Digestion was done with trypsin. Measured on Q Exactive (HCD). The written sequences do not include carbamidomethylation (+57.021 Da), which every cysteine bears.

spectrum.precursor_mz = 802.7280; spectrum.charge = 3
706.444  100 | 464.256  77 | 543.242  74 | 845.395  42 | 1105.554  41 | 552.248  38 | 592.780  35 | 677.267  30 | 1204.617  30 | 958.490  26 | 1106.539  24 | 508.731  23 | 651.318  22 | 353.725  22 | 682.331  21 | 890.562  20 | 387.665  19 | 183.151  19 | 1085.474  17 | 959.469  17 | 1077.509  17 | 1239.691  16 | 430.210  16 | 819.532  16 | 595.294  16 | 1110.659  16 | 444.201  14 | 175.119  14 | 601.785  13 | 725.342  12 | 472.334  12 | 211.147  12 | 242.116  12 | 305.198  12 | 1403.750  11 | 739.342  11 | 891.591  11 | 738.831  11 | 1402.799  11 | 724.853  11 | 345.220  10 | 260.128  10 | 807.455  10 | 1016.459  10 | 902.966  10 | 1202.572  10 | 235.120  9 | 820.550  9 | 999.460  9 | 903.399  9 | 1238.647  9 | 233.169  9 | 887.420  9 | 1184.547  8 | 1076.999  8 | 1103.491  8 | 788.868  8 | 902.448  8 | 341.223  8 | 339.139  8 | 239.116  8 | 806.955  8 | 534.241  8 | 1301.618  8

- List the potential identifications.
  1. HTHEGDPLESVVFIYSMPGYK (secure)

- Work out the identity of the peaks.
  183.151 int PL-CO, 211.147 int PL, 239.116 b2, 339.139 b6++, 387.665 b7++, 464.256 y4, 508.731 b9++, 543.242 b10-H2O++, 552.248 b10++, 592.780 b11-H2O++, 595.294 y5, 601.785 b11++, 651.318 b12++, 677.267 b6, 682.331 y6, 724.853 b13++, 845.395 y7, 887.420 b8, 958.490 y8, 1016.459 b9, 1085.474 b10-H2O, 1103.491 b10, 1105.554 y9, 1184.547 b11-H2O, 1202.572 b11, 1204.617 y10, 1301.618 b12

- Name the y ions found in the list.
  y4, y5, y6, y7, y8, y9 and y10.

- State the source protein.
  Twinfilin-2 (TWF2, Q6IBS0), residues 243 to 263.

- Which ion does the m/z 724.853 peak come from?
  m/z 724.853 = b13++; the first 13 residues (HTHEGDPLESVVF), charge 2+.

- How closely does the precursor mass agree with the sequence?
  The m/z should be 802.7193 in theory, so the error is +10.8 ppm.